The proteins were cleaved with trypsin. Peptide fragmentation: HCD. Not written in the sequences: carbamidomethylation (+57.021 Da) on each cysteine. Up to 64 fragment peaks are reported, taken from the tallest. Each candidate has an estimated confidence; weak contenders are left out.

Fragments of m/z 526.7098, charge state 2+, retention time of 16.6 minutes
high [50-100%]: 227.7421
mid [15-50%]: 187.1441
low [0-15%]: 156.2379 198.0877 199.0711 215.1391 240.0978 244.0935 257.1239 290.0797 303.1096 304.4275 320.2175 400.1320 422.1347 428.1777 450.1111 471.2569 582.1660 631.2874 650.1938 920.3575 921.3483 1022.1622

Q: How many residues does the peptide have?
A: It contains 8 residues.

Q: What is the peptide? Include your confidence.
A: TIQQCCEN (very high)

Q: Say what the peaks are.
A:
422.13	y3
582.17	y4
215.14	b2
471.26	b4
631.29	b5
920.36	b7
244.09	y2-H2O
187.14	a2
450.11	internal CCE